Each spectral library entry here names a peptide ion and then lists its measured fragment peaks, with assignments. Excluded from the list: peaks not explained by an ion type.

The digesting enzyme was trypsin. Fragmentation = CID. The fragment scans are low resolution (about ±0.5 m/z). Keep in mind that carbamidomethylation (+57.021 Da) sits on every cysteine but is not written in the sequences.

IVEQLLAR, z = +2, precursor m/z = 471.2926
picco 157.1 int. 907 <y1-H2O>
picco 175.1 int. 703 <y1>
picco 185.1 int. 4176 <a2>
picco 213.0 int. 3314 <b2>
picco 246.1 int. 2766 <y2>
picco 359.1 int. 2079 <y3>
picco 365.1 int. 895 <y6 2+>
picco 566.1 int. 1441 <b5-NH3>
picco 583.2 int. 1136 <b5>
picco 600.2 int. 2013 <y5>
picco 696.2 int. 1551 <b6>
picco 697.1 int. 717 <b6 isotope>
picco 729.2 int. 10000 <y6>
picco 730.2 int. 4425 <y6 isotope>
Match confidence: 0.98

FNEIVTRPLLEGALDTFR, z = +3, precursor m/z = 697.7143
picco 262.0 int. 1221 <b2>
picco 391.0 int. 1945 <b3>
picco 423.1 int. 1537 <y3>
picco 504.0 int. 2186 <b4>
picco 536.1 int. 1246 <b9 2+>
picco 538.0 int. 2505 <y4>
picco 592.3 int. 1868 <b10 2+>
picco 616.4 int. 2292 <y11 2+>
picco 651.1 int. 2568 <y5>
picco 652.1 int. 1398 <y5 isotope>
picco 656.7 int. 2578 <b11 2+>
picco 685.4 int. 2629 <b12 2+ or y12-H2O 2+>
picco 720.9 int. 4038 <b13 2+>
picco 745.0 int. 6362 <y13 2+>
picco 777.4 int. 2258 <b14 2+>
picco 779.2 int. 2949 <y7>
picco 794.9 int. 10000 <y14 2+>
picco 851.0 int. 5767 <y15 2+>
picco 860.2 int. 1383 <b7>
picco 885.2 int. 1283 <b16 2+>
picco 915.9 int. 5269 <y16 2+>
Match confidence: 0.99